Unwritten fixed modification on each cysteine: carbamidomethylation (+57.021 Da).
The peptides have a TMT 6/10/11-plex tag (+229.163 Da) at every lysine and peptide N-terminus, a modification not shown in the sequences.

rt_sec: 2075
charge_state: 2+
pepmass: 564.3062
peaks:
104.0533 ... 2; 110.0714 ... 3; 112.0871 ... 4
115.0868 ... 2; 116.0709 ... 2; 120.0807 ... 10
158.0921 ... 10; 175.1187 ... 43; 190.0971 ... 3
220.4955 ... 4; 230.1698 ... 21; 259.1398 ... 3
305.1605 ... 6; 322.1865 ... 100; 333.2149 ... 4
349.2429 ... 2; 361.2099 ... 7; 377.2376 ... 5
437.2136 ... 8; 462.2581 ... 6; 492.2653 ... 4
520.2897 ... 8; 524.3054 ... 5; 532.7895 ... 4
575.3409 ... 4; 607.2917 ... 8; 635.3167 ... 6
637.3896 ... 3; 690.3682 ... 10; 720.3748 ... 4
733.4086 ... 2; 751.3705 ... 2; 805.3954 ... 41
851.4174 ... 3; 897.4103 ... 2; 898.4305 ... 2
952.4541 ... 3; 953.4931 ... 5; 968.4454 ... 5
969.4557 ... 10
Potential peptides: {"FFINSDR": 0.95}
Molecular formula: C49[13C]4H79N12[15N]O14
Calculated mass: 1126.5974 Da
Cleavages seen: 4 of 6
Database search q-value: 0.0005
Source protein: Uncharacterized protein (E8L03_02120, A0ABX6NDX4)
Measured neutral mass: 1126.598 Da
Annotation: 175.1187 y1, 751.3705 y6, 377.2376 b1, 524.3054 b2, 637.3896 b3, 953.4931 b6, 158.0921 y1-NH3, 349.2429 a1, 112.0871 immonium R-NH3, 120.0807 immonium F, 230.1698 cleaved tag

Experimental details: The sample derives from Oceanidesulfovibrio marinus. Sample conditions: run type: fraction series; strain: CS1; material: cells. Cleaved with trypsin. Which instrument and fragmentation? Q Exactive Plus and HCD.